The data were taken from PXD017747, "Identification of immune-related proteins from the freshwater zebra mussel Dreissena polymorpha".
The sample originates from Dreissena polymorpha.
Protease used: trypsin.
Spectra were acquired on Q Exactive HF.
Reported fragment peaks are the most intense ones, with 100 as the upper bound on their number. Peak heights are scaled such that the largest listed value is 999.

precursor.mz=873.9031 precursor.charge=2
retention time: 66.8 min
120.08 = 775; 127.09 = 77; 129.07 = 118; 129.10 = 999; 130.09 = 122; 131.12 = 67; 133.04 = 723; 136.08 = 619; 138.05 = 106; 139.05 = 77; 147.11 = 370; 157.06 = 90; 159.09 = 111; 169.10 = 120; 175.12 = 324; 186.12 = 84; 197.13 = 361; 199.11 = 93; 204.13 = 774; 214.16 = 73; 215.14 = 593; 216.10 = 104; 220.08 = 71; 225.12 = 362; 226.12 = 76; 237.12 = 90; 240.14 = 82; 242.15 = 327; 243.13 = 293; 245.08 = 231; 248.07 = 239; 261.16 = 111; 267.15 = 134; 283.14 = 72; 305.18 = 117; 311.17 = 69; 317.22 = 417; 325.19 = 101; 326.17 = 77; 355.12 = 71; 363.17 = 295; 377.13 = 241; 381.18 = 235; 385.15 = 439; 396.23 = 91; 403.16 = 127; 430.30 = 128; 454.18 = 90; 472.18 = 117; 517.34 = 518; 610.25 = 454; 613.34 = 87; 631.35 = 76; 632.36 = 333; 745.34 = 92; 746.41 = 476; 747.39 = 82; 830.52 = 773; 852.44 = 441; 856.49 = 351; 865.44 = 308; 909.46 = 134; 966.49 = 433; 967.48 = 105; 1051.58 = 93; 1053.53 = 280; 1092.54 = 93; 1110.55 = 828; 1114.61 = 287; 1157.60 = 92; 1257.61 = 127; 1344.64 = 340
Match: EIC(+57.02)SFGSGYGGN(+0.98)SILGK [0.85] / EIC(+57.02)SFGSGYGGN(+0.98)SLLGK [0.10]
The I/L forms fit the peaks equally well.
Modifications: carbamidomethylation on C3 and deamidation on N12
Mass error: -0.8 ppm
Intensity explained: 59%
Backbone bonds with an ion: 14 of 16
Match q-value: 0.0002
Neutral mass: 1745.792 Da
Order not shown by the fragments: E1-I2
Fragment matches, assuming the first:
mz,ion
147.11,y1
204.13,y2
317.22,y3
430.30,y4
517.34,y5
632.36,y6
746.41,y8
909.46,y9
966.49,y10
1053.53,y11
1110.55,y12
1257.61,y13
1344.64,y14
243.13,b2
403.16,b3
129.10,y1-H2O
130.09,y1-NH3
186.12,y2-H2O
1092.54,y12-H2O
225.12,b2-H2O
385.15,b3-H2O
472.18,b4-H2O
215.14,a2
220.08,int(C(+57.02)S-CO)
248.07,int(C(+57.02)S)
120.08,Imm-F
133.04,Imm-C(cam)
136.08,Imm-Y